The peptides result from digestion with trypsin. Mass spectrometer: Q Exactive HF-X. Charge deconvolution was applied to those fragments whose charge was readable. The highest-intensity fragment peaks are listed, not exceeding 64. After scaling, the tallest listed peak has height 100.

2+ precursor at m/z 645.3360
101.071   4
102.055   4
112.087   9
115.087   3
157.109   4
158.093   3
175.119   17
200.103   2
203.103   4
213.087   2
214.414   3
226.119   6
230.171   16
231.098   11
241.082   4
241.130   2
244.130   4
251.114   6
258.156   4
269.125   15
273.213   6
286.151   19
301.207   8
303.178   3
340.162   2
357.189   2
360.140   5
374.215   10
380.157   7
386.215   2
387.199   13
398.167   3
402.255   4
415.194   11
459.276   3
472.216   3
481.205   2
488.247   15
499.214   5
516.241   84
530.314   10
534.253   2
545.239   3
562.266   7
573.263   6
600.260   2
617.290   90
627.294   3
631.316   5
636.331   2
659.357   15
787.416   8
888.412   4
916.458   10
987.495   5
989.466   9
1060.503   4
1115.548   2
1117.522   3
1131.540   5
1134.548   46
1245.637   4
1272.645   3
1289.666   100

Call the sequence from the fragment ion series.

Neutral mass 1288.657 Da (precursor m/z 645.3360, 2+).

y ladder, starting at 19.018 for water plus a proton, read from the C-terminus:
y1 175.119: +156.101 = R
y2 303.178: +128.059 = Q
y3 374.215: +71.037 = A
y5 631.316: +257.101 = a gap that may be A + W, or C(+57.02) + P, or E + Q (this step gives no order)
y? 888.412: +257.096 = a gap that may be C(+57.02) + P, or E + Q (this step gives no order)
y? 989.466: +101.054 = T
Subtracting the last y ion from MH+: 300.20 = A with the terminal +229.16

b series | from N-terminus | start H+ (1.007):
b1 301.207: +300.200 = A with the terminal +229.16
b2 402.255: +101.048 = T
b3 459.276: +57.021 = G
b4 530.314: +71.038 = A
b5 659.357: +129.043 = E
b6 787.416: +128.059 = Q
b7 916.458: +129.042 = E
b8 987.495: +71.037 = A
b9 1115.548: +128.053 = Q
Remaining mass between the last b ion and MH+ - H2O: 156.11 = R

The match is [+229.1629]-ATGAEQEAQR (calculated mass 1288.657 Da).

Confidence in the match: 0.99
Marked peaks:
1289.666 precursor
286.151 y2-17
175.119 y1
230.171 whole tag
659.357 b5
530.314 b4
374.215 y3
916.458 b7
112.087 imm. R-17
989.466 y9
787.416 b6
301.207 b1
273.213 a1
631.316 y5
987.495 b8
888.412 y8
102.055 imm. E
402.255 b2
101.071 imm. Q
157.109 y1-18
459.276 b3
303.178 y2
158.093 y1-17
636.331 precursor-18^2
1115.548 b9
357.189 y3-17